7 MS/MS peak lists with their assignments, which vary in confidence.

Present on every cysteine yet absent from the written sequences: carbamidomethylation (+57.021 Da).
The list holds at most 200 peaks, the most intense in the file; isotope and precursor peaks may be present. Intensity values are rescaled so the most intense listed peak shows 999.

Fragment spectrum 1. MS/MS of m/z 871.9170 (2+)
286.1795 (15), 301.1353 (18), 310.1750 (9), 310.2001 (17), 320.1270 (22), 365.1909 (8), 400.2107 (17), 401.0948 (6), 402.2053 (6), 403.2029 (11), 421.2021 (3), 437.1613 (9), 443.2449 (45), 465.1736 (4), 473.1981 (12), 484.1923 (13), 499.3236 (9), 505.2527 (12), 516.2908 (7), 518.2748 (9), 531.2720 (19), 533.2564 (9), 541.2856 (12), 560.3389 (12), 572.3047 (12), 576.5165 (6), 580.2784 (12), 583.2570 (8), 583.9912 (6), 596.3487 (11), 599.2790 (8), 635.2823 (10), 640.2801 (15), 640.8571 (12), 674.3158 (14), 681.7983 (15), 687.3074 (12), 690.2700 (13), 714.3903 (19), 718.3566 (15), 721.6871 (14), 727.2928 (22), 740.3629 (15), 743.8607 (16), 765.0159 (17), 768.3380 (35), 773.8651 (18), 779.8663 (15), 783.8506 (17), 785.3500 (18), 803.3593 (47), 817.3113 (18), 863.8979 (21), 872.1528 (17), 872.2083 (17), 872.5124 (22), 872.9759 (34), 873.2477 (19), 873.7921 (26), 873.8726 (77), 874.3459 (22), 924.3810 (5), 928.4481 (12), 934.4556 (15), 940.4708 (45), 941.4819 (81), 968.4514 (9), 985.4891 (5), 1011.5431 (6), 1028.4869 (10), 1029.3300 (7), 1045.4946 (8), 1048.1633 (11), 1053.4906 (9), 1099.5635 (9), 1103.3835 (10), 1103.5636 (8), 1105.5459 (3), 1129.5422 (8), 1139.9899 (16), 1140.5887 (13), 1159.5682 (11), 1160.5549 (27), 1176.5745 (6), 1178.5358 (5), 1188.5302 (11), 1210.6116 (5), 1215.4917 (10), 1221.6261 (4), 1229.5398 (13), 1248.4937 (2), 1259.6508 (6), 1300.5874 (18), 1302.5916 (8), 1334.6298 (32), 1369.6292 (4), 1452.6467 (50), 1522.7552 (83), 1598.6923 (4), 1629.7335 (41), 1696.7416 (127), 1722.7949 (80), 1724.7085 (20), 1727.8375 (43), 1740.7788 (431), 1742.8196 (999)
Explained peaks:
y2 +YK: 310.1750
y4 +YV: 572.3047
y8: 940.4708
y10 +CE: 1229.5398
y11 +A: 1300.5874
y13 +DK(+86.04): 1629.7335
b3 +LDK(+86.04): 443.2449
b5 +AC: 674.3158
b6 +E: 803.3593
b6-H2O: 785.3500
precursor: 1742.8196
Leading candidate: LDK(+86.04)ACEPGVDYVYK 40%

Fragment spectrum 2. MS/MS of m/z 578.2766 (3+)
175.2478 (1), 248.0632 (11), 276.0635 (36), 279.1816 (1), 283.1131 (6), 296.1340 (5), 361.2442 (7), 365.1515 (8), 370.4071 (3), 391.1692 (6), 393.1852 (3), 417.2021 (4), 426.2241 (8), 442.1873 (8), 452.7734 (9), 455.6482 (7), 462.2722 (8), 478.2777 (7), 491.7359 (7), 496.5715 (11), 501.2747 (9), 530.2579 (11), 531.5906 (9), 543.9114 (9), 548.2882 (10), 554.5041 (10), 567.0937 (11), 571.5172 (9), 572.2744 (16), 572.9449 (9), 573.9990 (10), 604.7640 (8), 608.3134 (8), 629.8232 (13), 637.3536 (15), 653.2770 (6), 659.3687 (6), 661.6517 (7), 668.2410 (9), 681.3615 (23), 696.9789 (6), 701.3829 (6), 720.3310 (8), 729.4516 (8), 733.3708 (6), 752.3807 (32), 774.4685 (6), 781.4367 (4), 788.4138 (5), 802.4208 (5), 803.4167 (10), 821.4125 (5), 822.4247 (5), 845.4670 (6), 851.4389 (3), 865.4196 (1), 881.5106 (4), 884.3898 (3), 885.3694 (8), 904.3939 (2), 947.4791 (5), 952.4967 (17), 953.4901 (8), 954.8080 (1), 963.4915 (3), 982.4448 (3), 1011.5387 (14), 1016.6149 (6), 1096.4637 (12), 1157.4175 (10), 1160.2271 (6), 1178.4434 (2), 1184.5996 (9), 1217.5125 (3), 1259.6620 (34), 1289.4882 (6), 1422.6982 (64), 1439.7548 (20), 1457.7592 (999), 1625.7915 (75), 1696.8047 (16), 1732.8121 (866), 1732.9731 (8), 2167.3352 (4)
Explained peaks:
y2 +K(+86.04)K: 361.2442
y4 +EF: 637.3536
y5 +D: 752.3807
y6(2+) +V: 426.2241
y7 +T: 952.4967
y10 +GHL: 1259.6620
y12 +PT: 1457.7592
b2 +DC: 276.0635
b6: 668.2410
b7(2+) +L: 391.1692
b10 +TVD: 1096.4637
y12-H2O: 1439.7548
precursor-H2O(3+): 572.2744
precursor: 1732.8121
int TGH: 296.1340
int PTGH: 393.1852
Leading candidate: DCPTGHLTVDEFK(+86.04)K 35%

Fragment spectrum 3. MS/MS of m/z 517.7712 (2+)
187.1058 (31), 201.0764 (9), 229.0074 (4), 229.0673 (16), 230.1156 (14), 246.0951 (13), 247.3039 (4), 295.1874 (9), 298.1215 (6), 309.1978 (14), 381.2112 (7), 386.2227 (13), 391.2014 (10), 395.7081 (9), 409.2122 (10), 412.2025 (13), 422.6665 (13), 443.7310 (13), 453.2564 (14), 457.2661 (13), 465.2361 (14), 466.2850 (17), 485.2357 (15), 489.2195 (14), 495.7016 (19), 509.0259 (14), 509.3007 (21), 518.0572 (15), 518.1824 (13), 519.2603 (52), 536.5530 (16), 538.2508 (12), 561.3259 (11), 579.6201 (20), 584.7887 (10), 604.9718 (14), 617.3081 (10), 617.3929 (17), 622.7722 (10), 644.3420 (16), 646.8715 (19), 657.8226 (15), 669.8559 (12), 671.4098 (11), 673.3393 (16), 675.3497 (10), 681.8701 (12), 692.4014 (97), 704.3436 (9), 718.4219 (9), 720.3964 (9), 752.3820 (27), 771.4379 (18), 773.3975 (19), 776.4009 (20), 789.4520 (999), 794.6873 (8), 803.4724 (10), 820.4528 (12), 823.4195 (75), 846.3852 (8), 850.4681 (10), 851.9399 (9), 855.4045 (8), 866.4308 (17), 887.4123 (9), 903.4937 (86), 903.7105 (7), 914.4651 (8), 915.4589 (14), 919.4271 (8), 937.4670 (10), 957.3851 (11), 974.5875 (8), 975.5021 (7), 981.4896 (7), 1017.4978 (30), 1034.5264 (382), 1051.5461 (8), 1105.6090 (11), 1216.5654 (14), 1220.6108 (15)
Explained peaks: none made
Leading candidate: no confident match

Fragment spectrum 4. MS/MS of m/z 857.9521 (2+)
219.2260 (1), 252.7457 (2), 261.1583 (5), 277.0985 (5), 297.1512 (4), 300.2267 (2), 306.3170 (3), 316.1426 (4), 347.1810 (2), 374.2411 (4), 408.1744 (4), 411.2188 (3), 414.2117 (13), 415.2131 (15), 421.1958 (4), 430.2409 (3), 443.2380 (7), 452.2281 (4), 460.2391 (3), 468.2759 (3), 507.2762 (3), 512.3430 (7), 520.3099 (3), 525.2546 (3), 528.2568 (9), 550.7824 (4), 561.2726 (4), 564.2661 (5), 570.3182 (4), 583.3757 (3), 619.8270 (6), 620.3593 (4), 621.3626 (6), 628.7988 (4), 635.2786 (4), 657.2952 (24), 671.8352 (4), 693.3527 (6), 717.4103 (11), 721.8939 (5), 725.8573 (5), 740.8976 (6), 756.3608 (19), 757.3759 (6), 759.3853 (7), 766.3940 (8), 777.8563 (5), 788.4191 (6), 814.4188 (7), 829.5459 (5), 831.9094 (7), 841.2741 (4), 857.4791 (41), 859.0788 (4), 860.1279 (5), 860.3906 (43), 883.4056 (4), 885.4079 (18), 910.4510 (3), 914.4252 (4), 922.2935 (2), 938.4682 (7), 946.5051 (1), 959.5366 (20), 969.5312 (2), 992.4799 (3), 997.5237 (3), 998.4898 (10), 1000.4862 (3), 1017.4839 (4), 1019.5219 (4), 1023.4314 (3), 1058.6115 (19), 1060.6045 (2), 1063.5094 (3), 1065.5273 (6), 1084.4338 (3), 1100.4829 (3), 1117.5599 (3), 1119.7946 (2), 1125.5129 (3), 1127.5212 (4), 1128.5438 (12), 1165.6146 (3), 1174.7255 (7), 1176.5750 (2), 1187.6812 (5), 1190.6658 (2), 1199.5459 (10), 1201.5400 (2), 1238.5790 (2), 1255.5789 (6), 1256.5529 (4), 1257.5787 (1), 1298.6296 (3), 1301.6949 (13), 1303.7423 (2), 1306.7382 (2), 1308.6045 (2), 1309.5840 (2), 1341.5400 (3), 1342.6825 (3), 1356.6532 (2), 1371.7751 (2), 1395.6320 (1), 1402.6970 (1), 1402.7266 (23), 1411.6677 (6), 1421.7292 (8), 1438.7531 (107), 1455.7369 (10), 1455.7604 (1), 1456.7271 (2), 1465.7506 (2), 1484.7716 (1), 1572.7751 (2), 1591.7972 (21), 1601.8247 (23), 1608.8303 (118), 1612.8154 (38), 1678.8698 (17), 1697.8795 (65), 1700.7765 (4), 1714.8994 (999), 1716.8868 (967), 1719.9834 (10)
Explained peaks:
y2 +NK: 261.1583
y3 +L: 374.2411
y5 +EK(+86.04): 717.4103
y7 +EI: 959.5366
y8 +V: 1058.6115
y10 +NE: 1301.6949
y11 +H: 1438.7531
y12 +Y: 1601.8247
b3 +LYH: 414.2117
b4 +N: 528.2568
b5 +E: 657.2952
b6 +V: 756.3608
b7 +E: 885.4079
b8 +I: 998.4898
b9 +E: 1127.5212
b9(2+): 564.2661
y11-NH3: 1421.7292
precursor: 1714.8994
Leading candidate: LYHNEVEIEK(+86.04)LNK 35%

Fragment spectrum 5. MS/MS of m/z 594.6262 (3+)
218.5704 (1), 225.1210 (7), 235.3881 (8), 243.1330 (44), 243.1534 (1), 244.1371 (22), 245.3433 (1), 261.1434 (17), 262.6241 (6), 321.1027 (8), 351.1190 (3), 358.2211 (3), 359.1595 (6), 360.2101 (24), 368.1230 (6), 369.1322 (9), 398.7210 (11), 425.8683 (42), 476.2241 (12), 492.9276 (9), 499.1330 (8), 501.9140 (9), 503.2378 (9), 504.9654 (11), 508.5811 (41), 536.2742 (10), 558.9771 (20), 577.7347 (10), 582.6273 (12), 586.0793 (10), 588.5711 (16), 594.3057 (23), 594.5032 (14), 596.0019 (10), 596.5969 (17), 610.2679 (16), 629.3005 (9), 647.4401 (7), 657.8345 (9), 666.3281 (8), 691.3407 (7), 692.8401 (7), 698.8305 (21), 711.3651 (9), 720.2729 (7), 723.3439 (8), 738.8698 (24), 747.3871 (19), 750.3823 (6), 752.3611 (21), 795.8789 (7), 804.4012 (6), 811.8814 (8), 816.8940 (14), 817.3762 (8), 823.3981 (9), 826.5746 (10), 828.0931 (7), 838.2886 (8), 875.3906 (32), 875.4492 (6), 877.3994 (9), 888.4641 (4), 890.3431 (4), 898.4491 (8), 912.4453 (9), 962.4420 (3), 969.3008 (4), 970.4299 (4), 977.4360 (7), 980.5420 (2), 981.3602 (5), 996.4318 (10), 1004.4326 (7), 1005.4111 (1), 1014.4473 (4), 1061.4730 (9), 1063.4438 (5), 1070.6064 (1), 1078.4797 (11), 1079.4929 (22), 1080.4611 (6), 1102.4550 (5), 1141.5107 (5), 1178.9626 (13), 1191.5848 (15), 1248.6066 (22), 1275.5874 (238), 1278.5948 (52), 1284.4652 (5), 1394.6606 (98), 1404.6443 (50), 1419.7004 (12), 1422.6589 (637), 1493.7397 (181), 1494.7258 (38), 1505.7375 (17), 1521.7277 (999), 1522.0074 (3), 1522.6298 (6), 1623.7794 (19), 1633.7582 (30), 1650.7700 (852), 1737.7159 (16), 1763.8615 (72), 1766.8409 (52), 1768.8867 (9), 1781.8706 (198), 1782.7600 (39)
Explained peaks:
y2 +EL: 261.1434
y3 +V: 360.2101
b3 +ACH: 369.1322
b5 +QL: 610.2679
b7 +HQ: 875.3906
b8 +E: 1004.4326
b9 +G: 1061.4730
b10 +K(+86.04): 1275.5874
b11 +F: 1422.6589
b12 +V: 1521.7277
b13 +E: 1650.7700
y2-H2O: 243.1330
b3-H2O: 351.1190
b10-H2O(2+): 629.3005
b11-H2O: 1404.6443
b12-H2O(2+): 752.3611
b13-NH3: 1633.7582
b13-H2O(2+): 816.8940
b13-NH3(2+): 817.3762
a11: 1394.6606
Leading candidate: ACHQLHQEGK(+86.04)FVEL 40%

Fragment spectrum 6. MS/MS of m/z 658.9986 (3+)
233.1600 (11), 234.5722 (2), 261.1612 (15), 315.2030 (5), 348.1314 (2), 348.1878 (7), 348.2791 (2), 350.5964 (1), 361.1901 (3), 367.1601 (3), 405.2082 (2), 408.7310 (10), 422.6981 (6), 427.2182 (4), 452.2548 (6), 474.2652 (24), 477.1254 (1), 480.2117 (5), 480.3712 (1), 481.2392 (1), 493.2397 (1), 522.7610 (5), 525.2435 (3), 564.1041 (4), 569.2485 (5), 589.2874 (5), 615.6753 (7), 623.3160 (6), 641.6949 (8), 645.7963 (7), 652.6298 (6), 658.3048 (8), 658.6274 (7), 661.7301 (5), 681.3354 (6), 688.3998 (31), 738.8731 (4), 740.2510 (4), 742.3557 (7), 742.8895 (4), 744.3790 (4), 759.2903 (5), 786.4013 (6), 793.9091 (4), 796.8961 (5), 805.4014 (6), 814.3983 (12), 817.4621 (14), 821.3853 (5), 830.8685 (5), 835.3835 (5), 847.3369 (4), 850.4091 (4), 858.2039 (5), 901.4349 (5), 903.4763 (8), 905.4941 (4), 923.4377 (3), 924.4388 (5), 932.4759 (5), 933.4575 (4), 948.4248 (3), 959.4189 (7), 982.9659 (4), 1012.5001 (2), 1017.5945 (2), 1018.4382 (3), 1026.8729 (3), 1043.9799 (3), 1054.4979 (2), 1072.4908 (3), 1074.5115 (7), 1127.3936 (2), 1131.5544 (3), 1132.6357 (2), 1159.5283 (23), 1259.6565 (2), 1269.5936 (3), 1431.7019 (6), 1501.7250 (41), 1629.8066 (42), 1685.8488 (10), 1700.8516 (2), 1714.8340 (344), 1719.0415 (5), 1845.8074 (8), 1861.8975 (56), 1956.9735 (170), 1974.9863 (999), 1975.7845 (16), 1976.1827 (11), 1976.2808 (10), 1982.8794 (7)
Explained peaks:
y4: 474.2652
y5 +K(+86.04): 688.3998
y6(2+) +Q: 408.7310
y7 +S: 903.4763
y10 +QDL: 1259.6565
y14(2+): 814.3983
y15 +S: 1714.8340
y16 +F: 1861.8975
b2 +IF: 261.1612
b3 +S: 348.1878
b4 +G: 405.2082
b8(2+): 422.6981
b9 +D: 959.4189
b9(2+): 480.2117
b10 +L: 1072.4908
b11 +S: 1159.5283
b13 +QK(+86.04): 1501.7250
b15 +IA: 1685.8488
y14-H2O(2+): 805.4014
b10-H2O: 1054.4979
b12-H2O: 1269.5936
b13-H2O(2+): 742.3557
a2: 233.1600
precursor: 1974.9863
Leading candidate: IFSGSSHQDLSQK(+86.04)IADR 40%

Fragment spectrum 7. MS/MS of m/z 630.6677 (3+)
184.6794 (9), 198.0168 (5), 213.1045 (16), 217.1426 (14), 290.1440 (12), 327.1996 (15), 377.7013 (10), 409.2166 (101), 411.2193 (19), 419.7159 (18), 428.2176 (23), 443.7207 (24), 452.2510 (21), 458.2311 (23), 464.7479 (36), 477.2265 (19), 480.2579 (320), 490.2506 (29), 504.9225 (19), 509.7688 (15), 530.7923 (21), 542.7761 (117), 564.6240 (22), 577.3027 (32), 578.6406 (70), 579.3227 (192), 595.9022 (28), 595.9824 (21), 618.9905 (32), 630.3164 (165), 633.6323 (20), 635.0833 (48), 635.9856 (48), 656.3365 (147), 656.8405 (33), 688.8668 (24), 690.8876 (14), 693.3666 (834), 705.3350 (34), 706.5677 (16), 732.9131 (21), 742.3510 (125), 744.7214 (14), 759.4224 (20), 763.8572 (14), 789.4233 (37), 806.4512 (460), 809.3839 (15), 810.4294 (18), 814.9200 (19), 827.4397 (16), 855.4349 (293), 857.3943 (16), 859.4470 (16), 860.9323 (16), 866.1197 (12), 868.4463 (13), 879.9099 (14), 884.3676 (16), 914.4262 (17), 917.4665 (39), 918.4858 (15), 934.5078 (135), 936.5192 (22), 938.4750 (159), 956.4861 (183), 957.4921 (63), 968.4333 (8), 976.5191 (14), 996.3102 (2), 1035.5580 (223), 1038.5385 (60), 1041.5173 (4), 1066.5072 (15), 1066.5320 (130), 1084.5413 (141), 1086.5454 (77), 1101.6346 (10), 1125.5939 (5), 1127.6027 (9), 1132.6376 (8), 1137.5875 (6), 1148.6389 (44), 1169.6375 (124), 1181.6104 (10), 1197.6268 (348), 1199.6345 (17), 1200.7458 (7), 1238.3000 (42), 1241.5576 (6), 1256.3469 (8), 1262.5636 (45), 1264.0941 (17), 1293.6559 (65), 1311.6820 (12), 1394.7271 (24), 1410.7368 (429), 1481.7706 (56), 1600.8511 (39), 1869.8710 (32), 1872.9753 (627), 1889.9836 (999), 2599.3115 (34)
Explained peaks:
y3 +FSR: 409.2166
y4 +A: 480.2579
y5 +V: 579.3227
y6 +N: 693.3666
y7 +L: 806.4512
y8 +Q: 934.5078
y9 +T: 1035.5580
y10 +L: 1148.6389
b6: 742.3510
b7 +L: 855.4349
b7(2+): 428.2176
b8 +T: 956.4861
b9 +Q: 1084.5413
b9(2+): 542.7761
b10 +L: 1197.6268
b11 +N: 1311.6820
b11(2+): 656.3365
b12 +V: 1410.7368
b13 +A: 1481.7706
b14(2+) +F: 814.9200
y7-NH3: 789.4233
y9-NH3(2+): 509.7688
b8-H2O: 938.4750
b9-H2O: 1066.5320
b11-H2O: 1293.6559
a7: 827.4397
a10: 1169.6375
precursor: 1889.9836
int LNV: 327.1996
b11(2+) iso1: 656.8405
b8 iso1: 957.4921
Leading candidate: FHK(+86.04)DGALTQLNVAFSR 90%
Formula: C85H132N24O25
Mass error: +0.9 ppm
Bonds covered: 9 of 15
Protein's organism: Mus musculus

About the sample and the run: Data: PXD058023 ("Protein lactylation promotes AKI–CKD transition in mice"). The analysed material came from Mus musculus. Digest: trypsin. The spectra were recorded on timsTOF Pro. Note that fragments of known charge are reported as if singly charged.